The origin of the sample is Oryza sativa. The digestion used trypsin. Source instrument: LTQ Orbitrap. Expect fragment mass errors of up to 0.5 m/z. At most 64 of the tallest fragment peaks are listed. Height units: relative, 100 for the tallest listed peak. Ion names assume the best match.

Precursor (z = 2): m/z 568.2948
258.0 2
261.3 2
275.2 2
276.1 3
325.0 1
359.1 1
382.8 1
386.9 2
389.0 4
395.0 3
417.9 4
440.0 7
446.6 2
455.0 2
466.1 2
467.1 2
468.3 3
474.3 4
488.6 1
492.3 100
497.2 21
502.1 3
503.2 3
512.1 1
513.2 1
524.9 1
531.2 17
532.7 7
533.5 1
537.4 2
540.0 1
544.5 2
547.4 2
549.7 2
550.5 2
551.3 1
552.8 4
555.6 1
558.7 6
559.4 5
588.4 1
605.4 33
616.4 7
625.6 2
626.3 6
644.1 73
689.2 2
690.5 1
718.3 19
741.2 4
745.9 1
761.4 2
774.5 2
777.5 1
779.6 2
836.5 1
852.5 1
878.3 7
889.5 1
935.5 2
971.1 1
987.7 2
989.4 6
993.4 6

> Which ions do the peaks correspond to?
395.0 y3+ | 492.3 y4+ | 605.4 y5+ | 718.3 y6+ | 878.3 y7+ | 993.4 y8+ | 497.2 y8++ | 532.7 y9++ | 258.0 b3+ | 417.9 b4+ | 531.2 b5+ | 644.1 b6+ | 741.2 b7+ | 989.4 b9+ | 276.1 y2-H2O+ | 474.3 y4-H2O+ | 626.3 b6-H2O+ | 503.2 a5+

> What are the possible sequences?
AADC(cam)IIPTFK
How sure: 0.99
Other candidates: none

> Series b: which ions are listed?
b3, b4, b5, b6, b7 and b9.

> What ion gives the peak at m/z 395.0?
That's y3+ at m/z 395.0, in other words the last 3 residues (TFK), charge 1+.

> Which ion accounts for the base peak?
Ion: y4+. m/z: 492.3. Corresponds to the last 4 residues (PTFK), charge 1+.

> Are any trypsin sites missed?
Count: 0.